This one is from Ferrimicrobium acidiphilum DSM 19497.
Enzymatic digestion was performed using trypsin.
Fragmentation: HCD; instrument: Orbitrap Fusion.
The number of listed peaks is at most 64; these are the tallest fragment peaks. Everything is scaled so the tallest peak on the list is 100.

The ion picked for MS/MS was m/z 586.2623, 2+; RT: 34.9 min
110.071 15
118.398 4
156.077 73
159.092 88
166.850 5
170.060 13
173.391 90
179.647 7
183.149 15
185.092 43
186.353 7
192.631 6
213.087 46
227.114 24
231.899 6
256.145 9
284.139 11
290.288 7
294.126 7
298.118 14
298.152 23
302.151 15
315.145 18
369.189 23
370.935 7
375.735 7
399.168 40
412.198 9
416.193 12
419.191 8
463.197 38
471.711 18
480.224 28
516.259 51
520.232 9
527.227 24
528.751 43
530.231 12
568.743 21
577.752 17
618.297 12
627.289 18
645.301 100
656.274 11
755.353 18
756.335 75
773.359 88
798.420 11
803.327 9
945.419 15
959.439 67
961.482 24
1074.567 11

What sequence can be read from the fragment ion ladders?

Precursor m/z 586.2623, charge 2+, neutral mass 1170.510 Da.

y series (read from the C-terminus; start 19.018, water plus a proton):
y1 156.077: +137.059 = H
y2 227.114: +71.037 = A
y3 298.152: +71.038 = A
y4 369.189: +71.037 = A
y5 516.259: +147.070 = F
y6 645.301: +129.042 = E
y7 773.359: +128.058 = Q
y8 959.439: +186.080 = W
What is left from the last y ion to MH+: 212.08 = perhaps D + P (order unknown)

b series, N-terminal end first, starting from the mass of a proton (1.007):
b2 213.087: +212.080 = perhaps D + P (order unknown)
b3 399.168: +186.081 = W
b4 527.227: +128.059 = Q
b5 656.274: +129.047 = E
b ion 945.419: +289.145 = an unread stretch
From the last b ion up to MH+ less water: 208.09 = perhaps A + H (order unknown)

The steps fix <212.080>WQEFAAAH, where a mass stands for residues that they leave open.

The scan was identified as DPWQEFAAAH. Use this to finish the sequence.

Gap 212.080 -> DP (212.080)
Whole peptide: calculated 1170.509 Da, measured 1170.510.

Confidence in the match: very high, 99%
Labelled peaks:
156.077,y1
227.114,y2
298.152,y3
369.189,y4
516.259,y5
645.301,y6
773.359,y7
959.439,y8
480.224,y8++
528.751,y9++
213.087,b2
399.168,b3
527.227,b4
656.274,b5
945.419,b8
627.289,y6-H2O
755.353,y7-H2O
756.335,y7-NH3
471.711,y8-NH3++
520.232,y9-NH3++
185.092,a2
577.752,prec-NH3++
256.145,int. PW-CO
284.139,int. PW
315.145,int. WQ
412.198,int. PWQ
419.191,int. EFAA
110.071,immonium H
159.092,immonium W